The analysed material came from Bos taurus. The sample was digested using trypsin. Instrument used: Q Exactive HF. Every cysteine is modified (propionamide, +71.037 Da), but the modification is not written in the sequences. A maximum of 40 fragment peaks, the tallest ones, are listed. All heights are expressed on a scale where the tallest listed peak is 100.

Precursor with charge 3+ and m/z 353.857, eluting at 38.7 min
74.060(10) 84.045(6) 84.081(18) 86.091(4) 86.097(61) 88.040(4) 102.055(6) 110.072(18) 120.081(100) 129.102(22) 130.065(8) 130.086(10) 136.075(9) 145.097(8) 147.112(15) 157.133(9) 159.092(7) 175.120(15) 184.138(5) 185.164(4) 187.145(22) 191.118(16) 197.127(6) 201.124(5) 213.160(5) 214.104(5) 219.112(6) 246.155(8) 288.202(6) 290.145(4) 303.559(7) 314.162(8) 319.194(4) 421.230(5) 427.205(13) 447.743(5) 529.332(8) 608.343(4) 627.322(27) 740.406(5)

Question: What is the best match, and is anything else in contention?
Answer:
#1 FATLSLHDR (very strong, 99%)

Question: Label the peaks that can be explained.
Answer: imm(T) (74.060); imm(L/I) (86.097); imm(D) (88.040); imm(H) (110.072); imm(F) (120.081); y1 (175.120); a2 (191.118); internal LS (201.124); y3 2+ (214.104); b2 (219.112); y2 (290.145); y5 2+ (314.162); y7 2+ (421.230); y3 (427.205); y8-H2O 2+ (447.743); y5 (627.322); y6 (740.406)

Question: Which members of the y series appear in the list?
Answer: y1, y2, y3, y5, y6 and y7.

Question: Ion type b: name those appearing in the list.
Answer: b2.

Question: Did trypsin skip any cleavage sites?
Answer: It has none.

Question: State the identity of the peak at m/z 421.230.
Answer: The peak at m/z 421.230 is the ion y7 2+, which here means the last 7 residues (TLSLHDR), charge 2+.